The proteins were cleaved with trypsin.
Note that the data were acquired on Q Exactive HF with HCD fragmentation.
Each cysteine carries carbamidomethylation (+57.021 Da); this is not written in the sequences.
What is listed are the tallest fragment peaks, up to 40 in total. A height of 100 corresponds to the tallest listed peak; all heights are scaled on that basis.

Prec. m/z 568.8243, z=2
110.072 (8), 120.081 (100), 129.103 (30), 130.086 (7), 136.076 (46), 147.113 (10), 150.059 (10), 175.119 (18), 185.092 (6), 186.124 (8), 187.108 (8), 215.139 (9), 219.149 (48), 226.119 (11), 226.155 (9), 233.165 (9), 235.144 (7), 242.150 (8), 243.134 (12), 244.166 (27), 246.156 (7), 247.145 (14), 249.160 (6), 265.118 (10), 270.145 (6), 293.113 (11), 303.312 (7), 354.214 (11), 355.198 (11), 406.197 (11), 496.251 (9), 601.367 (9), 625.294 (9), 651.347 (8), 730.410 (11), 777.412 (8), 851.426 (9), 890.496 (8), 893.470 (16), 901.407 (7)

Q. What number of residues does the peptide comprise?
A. Residue count: 9.

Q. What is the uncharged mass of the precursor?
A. By the relation M = (m/z − 1.00728) × 2, M is 1135.634 Da.

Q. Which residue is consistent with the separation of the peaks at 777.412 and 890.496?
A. Observed difference: 113.084. Matching residue: leucine or isoleucine (L/I). Residue mass: 113.084.

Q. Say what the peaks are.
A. 147.113 = y1; 244.166 = y2; 777.412 = y6; 890.496 = y7; 247.145 = b2; 893.470 = b7; 129.103 = y1-H2O; 130.086 = y1-NH3; 226.155 = y2-H2O; 354.214 = y3-H2O; 355.198 = y3-NH3; 219.149 = a2; 215.139 = int. LE-CO; 226.119 = int. QP; 242.150 = int. IQ; 243.134 = int. LE; 265.118 = int. EY-CO; 293.113 = int. EY; 406.197 = int. LEY; 120.081 = immonium F; 136.076 = immonium Y

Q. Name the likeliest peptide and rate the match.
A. VFLEYIQPK
Reliability: 99%
Alternatives: none

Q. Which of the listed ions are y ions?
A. y1, y2, y6 and y7.